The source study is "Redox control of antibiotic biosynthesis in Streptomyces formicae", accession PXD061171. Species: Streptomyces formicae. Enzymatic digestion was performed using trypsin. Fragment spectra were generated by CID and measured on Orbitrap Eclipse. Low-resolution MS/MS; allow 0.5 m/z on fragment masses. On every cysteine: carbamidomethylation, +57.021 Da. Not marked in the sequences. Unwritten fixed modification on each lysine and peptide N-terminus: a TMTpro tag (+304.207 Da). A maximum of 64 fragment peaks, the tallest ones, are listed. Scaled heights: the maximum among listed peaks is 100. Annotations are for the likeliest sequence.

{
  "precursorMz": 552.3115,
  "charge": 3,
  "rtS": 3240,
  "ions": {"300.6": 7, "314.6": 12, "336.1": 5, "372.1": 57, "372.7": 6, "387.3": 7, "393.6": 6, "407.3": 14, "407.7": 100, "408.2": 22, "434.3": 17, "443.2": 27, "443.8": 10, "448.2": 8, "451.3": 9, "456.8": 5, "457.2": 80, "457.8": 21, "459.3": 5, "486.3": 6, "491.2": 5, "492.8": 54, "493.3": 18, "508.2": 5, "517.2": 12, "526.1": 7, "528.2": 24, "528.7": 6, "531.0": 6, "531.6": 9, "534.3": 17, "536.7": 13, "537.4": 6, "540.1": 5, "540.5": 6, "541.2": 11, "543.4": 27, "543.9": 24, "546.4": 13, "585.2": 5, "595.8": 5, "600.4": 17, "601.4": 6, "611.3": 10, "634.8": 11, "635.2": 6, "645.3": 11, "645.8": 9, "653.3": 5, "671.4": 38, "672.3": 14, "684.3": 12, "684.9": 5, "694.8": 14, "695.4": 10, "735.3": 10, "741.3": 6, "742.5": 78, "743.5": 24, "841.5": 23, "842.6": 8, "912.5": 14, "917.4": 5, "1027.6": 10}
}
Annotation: b3++ (314.6), b4++ or y7++ (372.1), y3 (387.3), b5++ (407.7), b1 (434.3), y9++ (456.8), y4 (486.3), b2 (491.2), b7++ (492.8), b8++ (528.2), p-H2O+++ (546.4), b9++ (585.2), y5 (600.4), y5 M+1 (601.4), y12++ (611.3), b10++ (634.8), y6 (671.4), y6 M+1 (672.3), b11++ (684.3), y7 (742.5), y7 M+1 (743.5), y8 (841.5), y8 M+1 (842.6), y9 (912.5), y10 (1027.6)
Sequence: EGHDAVAANVVLR - 0.99
PTMs: only the fixed ones | Chemical formula: C65[13C]7H120N20[15N]2O22 | Precursor error: +0.2 ppm | Bond coverage: 11 of 12 | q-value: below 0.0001 | From protein: Alpha-1,4-glucan:maltose-1-phosphate maltosyltransferase (glgE, A0A291QGE6) | Order not fixed by the main ion series: L12-R13